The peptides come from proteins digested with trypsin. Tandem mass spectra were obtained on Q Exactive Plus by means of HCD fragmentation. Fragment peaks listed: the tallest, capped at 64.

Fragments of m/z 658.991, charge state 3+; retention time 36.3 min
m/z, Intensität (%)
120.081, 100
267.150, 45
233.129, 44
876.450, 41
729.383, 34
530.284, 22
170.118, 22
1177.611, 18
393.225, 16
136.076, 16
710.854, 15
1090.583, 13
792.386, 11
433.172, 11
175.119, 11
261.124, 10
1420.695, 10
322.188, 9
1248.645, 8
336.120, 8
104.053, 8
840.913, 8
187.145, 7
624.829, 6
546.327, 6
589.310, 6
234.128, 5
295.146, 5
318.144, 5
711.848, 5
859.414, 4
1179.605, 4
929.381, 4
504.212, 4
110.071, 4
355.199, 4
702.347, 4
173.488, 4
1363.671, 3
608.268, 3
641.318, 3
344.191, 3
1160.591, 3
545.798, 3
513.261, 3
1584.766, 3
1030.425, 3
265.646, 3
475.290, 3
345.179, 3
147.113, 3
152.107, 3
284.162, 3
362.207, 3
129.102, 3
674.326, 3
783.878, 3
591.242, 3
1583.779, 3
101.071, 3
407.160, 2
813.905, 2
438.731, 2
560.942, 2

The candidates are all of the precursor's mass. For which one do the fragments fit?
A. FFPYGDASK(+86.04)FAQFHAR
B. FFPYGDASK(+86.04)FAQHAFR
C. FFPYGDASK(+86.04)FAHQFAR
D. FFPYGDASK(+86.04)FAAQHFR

B fits best. Totals of matched b and y ions: 19 for A, 21 for B, 18 for C and 18 for D.

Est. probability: 0.90
Identified fragments: imm(Q) 101.071; imm(H) 110.071; imm(F) 120.081; imm(Y) 136.076; y1 175.119; internal PY-CO 233.129; internal PY 261.124; y4²⁺ 265.646; a2 267.150; b2 295.146; internal PYG 318.144; y2 322.188; internal YGD 336.120; internal K(+86.04)F 362.207; y3 393.225; internal YGDA 407.160; internal PYGD 433.172; y7²⁺ 438.731; internal PYGDA 504.212; y4-NH3 513.261; y4 530.284; y8²⁺ 545.798; y14³⁺ 560.942; y9²⁺ 589.310; internal PYGDAS 591.242; y10²⁺ 624.829; y5-NH3 641.318; y12-NH3²⁺ 702.347; y12²⁺ 710.854; y6 729.383; y13-NH3²⁺ 783.878; y13²⁺ 792.386; y14²⁺ 840.913; y7 876.450; y8 1090.583; y9-NH3 1160.591; y9 1177.611; y10 1248.645; y11 1363.671; y12 1420.695; y13 1583.779